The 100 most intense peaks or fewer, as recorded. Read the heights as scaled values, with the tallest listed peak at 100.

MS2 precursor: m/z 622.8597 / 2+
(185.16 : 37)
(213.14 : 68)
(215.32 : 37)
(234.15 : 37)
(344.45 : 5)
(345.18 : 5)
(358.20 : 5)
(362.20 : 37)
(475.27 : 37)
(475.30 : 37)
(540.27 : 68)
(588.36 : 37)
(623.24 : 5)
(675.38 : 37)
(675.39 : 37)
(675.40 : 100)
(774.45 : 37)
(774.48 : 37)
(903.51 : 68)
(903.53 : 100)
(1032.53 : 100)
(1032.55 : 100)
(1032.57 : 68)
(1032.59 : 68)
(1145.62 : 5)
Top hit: VLEEVSILQSK - secure, 99%
Chemical formula: C55H97N13O19
Calculated mass: 1243.7024 Da
Share of listed intensity explained: 43%
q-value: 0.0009
Species: Lolium multiflorum
Observed mass: 1243.705 Da
Order taken from the database: S10-K11
Labelled peaks:
185.16	a2
234.15	y2
345.18	y3-17
362.20	y3
475.30	y4
588.36	y5
675.40	y6
774.48	y7
903.51	y8
1032.55	y9
1145.62	y10

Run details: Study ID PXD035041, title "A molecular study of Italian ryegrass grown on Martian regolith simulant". The biological source of the sample is Lolium multiflorum. Recorded for this sample: material: root. Digested with trypsin. What were the spectra measured on? TripleTOF 6600.